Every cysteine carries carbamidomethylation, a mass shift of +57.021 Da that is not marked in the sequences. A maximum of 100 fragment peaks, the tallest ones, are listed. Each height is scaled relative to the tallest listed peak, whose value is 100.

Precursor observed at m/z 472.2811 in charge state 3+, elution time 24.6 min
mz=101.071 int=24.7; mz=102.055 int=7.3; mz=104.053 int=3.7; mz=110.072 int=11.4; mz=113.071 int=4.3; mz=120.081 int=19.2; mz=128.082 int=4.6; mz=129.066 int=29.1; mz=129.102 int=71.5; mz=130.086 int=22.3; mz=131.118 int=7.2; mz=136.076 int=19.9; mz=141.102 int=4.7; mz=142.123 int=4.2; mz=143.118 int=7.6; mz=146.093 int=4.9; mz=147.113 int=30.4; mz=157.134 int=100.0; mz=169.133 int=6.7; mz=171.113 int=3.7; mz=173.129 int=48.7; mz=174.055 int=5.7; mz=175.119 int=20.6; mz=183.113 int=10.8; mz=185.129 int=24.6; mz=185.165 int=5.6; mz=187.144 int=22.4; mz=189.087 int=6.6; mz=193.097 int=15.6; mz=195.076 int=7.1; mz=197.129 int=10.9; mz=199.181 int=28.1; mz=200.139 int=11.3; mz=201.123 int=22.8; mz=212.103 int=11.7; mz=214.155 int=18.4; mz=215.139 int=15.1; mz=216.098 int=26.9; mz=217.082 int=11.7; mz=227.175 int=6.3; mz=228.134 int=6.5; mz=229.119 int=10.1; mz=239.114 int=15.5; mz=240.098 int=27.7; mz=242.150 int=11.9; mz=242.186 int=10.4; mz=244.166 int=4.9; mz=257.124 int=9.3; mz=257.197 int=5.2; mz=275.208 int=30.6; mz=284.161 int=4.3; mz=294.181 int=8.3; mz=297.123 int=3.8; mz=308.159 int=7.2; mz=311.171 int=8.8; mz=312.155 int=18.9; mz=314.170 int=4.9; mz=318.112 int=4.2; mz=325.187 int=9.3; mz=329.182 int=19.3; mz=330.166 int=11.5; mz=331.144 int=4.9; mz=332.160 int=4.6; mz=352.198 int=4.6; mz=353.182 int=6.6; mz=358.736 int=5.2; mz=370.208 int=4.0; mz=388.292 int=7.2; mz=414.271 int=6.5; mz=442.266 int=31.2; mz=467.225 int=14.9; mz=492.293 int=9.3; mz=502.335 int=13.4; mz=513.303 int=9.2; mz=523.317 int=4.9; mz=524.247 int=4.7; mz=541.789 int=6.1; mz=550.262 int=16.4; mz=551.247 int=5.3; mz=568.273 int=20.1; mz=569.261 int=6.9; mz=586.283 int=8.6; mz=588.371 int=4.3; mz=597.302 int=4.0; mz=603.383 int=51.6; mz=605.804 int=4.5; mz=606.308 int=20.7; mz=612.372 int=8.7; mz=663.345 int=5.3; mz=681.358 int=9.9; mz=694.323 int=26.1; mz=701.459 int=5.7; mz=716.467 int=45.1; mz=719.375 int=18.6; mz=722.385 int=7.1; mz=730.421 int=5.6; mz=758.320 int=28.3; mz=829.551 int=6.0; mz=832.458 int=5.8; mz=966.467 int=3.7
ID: QQIDTIITNIKK
How sure: 0.99
Chemical formula: C62H111N17O20; Monoisotopic mass: 1413.8191 Da; Mass error: +1.7 ppm; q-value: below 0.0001; Protein match: Lipoprotein (VSAL_p840_39, B6ET10); Location: 35-46
Fragment annotation: 101.071 is a1 | 129.102 is y1-H2O | 130.086 is y1-NH3 | 147.113 is y1 | 239.114 is b2-H2O | 240.098 is b2-NH3 | 257.124 is b2 | 257.197 is y2-H2O | 275.208 is y2 | 311.171 is int ITN-H2O | 312.155 is int IDT-H2O | 329.182 is int ITN | 330.166 is int IDT | 352.198 is b3-H2O | 353.182 is b3-NH3 | 358.736 is y6++ | 370.208 is b3 | 388.292 is y3 | 442.266 is int IITN | 467.225 is b4-H2O | 502.335 is y4 | 523.317 is y9++ | 568.273 is b5-H2O | 569.261 is b5-NH3 | 586.283 is b5 | 603.383 is y5 | 681.358 is b6-H2O | 716.467 is y6 | 829.551 is y7

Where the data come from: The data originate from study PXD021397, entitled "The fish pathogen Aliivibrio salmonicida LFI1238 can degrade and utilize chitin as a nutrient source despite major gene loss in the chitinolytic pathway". Sample organism: Aliivibrio salmonicida LFI1238. Conditions of this sample: strain: LFI1238; medium: minimal medium with 1% beta-chitin as sole carbon source; time: mid-exponential phase. The peptides result from digestion with trypsin. MS instrument: Q Exactive | fragmentation: HCD.